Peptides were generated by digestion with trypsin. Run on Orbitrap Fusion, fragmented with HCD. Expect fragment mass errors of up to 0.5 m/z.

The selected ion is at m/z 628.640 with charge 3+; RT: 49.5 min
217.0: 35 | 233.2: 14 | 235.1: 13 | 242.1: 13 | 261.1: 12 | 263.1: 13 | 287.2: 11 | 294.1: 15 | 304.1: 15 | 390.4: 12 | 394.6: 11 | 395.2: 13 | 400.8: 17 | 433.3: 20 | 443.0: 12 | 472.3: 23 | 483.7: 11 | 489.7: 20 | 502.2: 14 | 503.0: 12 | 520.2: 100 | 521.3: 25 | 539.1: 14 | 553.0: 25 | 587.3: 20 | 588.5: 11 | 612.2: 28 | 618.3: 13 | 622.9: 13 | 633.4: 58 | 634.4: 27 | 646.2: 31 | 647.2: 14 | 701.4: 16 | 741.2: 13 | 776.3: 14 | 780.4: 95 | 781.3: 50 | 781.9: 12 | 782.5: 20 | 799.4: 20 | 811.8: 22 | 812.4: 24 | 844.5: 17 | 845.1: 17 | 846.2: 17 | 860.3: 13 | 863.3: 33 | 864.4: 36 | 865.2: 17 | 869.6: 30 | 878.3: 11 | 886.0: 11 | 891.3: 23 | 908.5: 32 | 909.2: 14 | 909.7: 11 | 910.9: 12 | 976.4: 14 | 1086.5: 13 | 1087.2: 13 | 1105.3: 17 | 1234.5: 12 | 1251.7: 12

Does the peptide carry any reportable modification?
Yes, report oxidation on M2.

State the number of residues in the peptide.
Peptide length = 15 residues.

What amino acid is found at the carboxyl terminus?
Arginine, i.e. R.

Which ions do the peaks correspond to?
y2 +ER (304.1), y3 +E (433.3), y3²⁺ (217.0), y4 +S (520.2), y5 +I (633.4), y6 +F (780.4), y7 +Q (908.5), y13²⁺ (812.4), y14²⁺ +M(ox) (886.0), b7 (863.3), b8 +L (976.4), b9²⁺ +Q (553.0), y2-NH3 (287.2), a2 (233.2), y10 or b10 (1251.7), precursor-H2O³⁺ (622.9), y4 13C (521.3), y5 13C (634.4), y6 13C (781.3)

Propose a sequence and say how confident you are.
LM(ox)DKETELQFISEER [99%]

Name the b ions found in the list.
b7, b8 and b9.

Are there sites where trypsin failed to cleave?
The peptide has 1, after K4.